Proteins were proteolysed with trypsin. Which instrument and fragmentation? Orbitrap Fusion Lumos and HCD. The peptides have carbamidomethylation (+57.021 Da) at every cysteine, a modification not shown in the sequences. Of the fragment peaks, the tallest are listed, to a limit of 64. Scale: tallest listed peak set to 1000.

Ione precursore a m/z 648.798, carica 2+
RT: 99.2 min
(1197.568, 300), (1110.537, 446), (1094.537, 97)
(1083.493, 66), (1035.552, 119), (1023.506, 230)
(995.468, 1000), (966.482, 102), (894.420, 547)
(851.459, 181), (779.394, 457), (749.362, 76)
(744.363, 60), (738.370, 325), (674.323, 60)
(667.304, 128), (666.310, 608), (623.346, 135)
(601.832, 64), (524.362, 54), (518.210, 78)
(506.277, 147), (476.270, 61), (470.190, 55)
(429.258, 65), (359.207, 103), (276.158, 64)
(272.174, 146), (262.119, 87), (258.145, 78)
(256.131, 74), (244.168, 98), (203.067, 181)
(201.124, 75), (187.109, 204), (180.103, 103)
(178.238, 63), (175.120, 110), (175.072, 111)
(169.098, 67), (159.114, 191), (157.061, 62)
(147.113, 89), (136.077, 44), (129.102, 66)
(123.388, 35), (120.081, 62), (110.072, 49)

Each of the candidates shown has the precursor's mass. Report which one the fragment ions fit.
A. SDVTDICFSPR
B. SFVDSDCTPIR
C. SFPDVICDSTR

SDVTDICFSPR, labeled A.

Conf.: very strong
Peak identities: 995.468 (y8) | 666.310 (y5) | 894.420 (y7) | 779.394 (y6) | 203.067 (b2) | 506.277 (y4) | 272.174 (y2) | 175.072 (a2) | 175.120 (y1) | 359.207 (y3) | 1094.537 (y9) | 518.210 (b5) | 201.124 (int(VT)) | 120.081 (imm F)
Likely co-fragmented peptide: VSSGDIDFSIEK, charge 2, m/z 648.82; its peaks: 147.113 (y1) | 187.109 (b2) | 276.158 (y2) | 623.346 (y5) | 738.370 (y6) | 851.459 (y7) | 966.482 (y8) | 1023.506 (y9) | 1110.537 (y10) | 1197.568 (y11)